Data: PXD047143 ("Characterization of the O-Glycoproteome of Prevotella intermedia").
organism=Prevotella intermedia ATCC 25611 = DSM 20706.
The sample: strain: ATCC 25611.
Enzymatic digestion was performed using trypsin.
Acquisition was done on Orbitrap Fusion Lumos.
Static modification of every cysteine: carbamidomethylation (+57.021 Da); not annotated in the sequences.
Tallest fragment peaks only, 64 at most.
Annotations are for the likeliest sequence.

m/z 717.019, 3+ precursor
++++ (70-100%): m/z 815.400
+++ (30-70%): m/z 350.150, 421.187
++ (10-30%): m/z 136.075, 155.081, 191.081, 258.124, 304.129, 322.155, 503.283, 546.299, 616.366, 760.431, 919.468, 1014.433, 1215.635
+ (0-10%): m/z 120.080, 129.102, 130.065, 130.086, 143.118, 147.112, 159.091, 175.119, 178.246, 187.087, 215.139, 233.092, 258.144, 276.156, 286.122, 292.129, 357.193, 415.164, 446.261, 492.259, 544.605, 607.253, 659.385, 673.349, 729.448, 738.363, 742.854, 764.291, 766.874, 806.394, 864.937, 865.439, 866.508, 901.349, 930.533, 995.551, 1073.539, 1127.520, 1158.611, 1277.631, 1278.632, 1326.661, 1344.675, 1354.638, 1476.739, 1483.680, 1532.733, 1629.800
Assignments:
815.400 y15++
350.150 b2+
421.187 b3+
322.155 a2+
136.075 Y immonium
503.283 y5+
1215.635 y11+
616.366 y6+
155.081 internal PG
258.124 internal WA
995.551 y9+
415.164 internal PGME
286.122 internal PGM
766.874 y14++
147.112 y1+
806.394 y15-H2O++
866.508 y8+
865.439 y16++ M+1
129.102 y1-H2O+
1344.675 y12+
1158.611 y10+
729.448 y7+
738.363 y13++
258.144 y2-H2O+
159.091 W immonium
1326.661 y12-H2O+
1629.800 y15+
864.937 y16++
276.156 y2+
1532.733 y14+
446.261 y4+
130.086 y1-NH3+
357.193 internal WAV
Proposed sequence: YWAVPGMEGYEHILGGLEK
Match confidence: secure
PTMs: none; Theoretical neutral mass: 2148.0350 Da; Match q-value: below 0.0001; Precursor neutral mass: 2148.035 Da; Residues whose order the peaks leave open: Y1-W2, G16-L17
Likely interfering peptide: FEFRPLEPGFGITIGNSLR, 3+, precursor 717.38. Ions: y1+ 175.119, y5+ 546.299, y6+ 659.385, y7+ 760.431, b7+ 919.468, y9+ 930.533, b9+ 1073.539, b11+ 1277.631